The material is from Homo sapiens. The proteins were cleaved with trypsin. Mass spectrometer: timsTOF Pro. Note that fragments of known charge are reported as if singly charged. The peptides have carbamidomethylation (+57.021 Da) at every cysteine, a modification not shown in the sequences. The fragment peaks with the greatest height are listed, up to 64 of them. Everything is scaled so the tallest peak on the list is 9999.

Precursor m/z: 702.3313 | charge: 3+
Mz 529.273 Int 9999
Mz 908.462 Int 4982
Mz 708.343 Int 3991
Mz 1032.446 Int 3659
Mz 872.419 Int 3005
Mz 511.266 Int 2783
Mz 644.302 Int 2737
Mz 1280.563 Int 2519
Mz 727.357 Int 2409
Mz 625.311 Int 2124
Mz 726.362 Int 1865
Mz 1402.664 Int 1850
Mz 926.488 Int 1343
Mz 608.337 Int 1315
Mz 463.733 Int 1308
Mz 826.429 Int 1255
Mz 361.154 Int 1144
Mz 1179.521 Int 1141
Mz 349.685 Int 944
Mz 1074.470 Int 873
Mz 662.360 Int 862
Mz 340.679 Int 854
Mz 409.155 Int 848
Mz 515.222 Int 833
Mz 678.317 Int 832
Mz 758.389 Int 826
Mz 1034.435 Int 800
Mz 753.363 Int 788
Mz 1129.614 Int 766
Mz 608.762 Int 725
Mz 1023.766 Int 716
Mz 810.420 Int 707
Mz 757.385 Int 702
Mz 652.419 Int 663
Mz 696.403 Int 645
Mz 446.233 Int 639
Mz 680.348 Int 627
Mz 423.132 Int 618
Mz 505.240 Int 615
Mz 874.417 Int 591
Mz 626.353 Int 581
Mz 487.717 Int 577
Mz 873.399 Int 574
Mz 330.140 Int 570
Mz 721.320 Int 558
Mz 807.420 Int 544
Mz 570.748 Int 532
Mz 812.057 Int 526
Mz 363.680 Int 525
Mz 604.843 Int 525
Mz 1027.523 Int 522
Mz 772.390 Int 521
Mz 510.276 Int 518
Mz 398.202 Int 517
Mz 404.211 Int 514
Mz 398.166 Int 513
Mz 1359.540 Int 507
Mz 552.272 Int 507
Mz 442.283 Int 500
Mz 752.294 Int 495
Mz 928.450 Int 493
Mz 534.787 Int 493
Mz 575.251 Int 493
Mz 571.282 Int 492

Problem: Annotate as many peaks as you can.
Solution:
529.27  y(4)
644.30  y(5) +D
757.39  y(6) +L
872.42  y(7) +D
1032.45  y(8) +C
1179.52  y(9) +F
1280.56  y(10) +T
511.27  b(4)
625.31  b(5) +N
726.36  b(6) +T
363.68  b(6)^2+
926.49  b(8) +VT
463.73  b(8)^2+
708.34  b(6)-H2O
807.42  b(7)-H2O
404.21  b(7)-H2O^2+
908.46  b(8)-H2O
409.16  int(TFC)
423.13  int(FCD)
626.35  int(PLNTVT)

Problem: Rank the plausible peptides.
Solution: HYPLNTVTFCDLDPQER, probability 99%

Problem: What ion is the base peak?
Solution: That's y(4) at m/z 529.273, in other words the last 4 residues (PQER), charge 1+.

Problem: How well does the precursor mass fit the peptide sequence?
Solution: Referenced to the computed m/z of 702.3301, the error is +1.7 ppm.

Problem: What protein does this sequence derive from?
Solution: Tensin-1 (TNS1, Q9HBL0), residues 1764 to 1780.

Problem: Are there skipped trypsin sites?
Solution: It has none.